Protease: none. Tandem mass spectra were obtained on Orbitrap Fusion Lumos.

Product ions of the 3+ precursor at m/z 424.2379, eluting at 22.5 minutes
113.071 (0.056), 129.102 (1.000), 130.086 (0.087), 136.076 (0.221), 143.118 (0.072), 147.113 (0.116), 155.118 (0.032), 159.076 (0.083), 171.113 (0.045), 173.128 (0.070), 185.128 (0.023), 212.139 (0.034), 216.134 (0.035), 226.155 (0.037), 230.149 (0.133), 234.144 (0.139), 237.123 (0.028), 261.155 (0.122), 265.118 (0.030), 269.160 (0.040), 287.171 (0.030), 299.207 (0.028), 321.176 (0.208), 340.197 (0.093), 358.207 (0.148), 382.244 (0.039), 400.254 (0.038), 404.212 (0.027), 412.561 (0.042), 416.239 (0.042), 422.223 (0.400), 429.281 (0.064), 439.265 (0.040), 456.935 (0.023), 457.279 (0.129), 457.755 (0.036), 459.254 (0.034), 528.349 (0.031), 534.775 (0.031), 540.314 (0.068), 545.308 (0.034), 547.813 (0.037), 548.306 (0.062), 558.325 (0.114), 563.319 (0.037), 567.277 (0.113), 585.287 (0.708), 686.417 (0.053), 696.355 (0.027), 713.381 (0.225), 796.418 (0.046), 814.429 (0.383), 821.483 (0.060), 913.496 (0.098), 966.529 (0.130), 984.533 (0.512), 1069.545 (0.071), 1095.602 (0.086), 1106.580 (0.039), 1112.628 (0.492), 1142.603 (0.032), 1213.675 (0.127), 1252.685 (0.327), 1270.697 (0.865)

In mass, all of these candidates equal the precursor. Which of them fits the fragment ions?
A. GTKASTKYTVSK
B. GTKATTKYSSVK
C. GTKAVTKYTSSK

C. Ion matches (b and y): 9 for A, 9 for B and 17 for C.

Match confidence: almost certain, 99%
Interpreted peaks:
129.10 y1-H2O
130.09 y1-NH3
136.08 imm Y
143.12 AV-CO internal
147.11 y1
159.08 b2
171.11 AV internal
212.14 TK-H2O internal
216.13 y2-H2O
230.15 TK internal
234.14 y2
237.12 YT-CO internal
265.12 YT internal
269.16 b3-H2O
287.17 b3
299.21 KAV internal
321.18 y3
340.20 b4-H2O
358.21 b4
400.25 TKAV internal
404.21 y4-H2O
416.24 b8-H2O(2+)
422.22 y4
429.28 a5
439.27 b5-H2O
457.28 b5
540.31 b6-H2O
547.81 y10-H2O(2+)
548.31 y10-NH3(2+)
558.33 b6
567.28 y5-H2O
585.29 y5
686.42 b7
696.36 y6-NH3
713.38 y6
796.42 y7-H2O
814.43 y7
913.50 y8
966.53 y9-H2O
984.53 y9
1095.60 y10-NH3
1106.58 b11-H2O
1112.63 y10
1213.68 y11
1270.70 p